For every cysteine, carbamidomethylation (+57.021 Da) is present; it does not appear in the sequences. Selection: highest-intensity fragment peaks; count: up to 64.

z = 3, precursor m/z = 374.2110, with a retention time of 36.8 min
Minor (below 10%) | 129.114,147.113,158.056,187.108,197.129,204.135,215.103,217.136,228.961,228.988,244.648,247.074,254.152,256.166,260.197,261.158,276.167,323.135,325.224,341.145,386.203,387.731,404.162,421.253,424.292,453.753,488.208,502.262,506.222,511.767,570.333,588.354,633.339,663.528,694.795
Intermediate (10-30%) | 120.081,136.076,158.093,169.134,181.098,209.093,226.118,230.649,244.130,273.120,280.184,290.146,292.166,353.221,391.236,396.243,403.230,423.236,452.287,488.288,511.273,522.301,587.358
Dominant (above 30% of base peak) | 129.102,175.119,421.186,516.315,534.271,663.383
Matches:
1. YKVPVLMDR (99%)
Chemical formula: C51H85N13O13S
Error: +0.1 ppm
Bonds covered: 7 of 8
Neutral mass: 1119.611 Da
Order not fixed by the main ion series: Y1-K2
Marked peaks: 175.119 [y1]; 290.146 [y2]; 421.186 [y3]; 534.271 [y4]; 633.339 [y5]; 292.166 [b2]; 391.236 [b3]; 488.288 [b4]; 244.648 [b4^2]; 587.358 [b5]; 158.093 [y1-NH3]; 273.120 [y2-NH3]; 404.162 [y3-NH3]; 570.333 [b5-NH3]; 325.224 [int KVP]; 424.292 [int KVPV]; 129.114 [imm. R]; 136.076 [imm. Y]

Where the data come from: Recorded for this sample: organism: Metallosphaera javensis and Candidatus Micrarchaeota ARM-1; material: whole cells; treatment: co-culture with symbiont ARM-1. The protein sample was treated with trypsin for digestion. MS2 spectra: HCD, acquired on Orbitrap Exploris 480.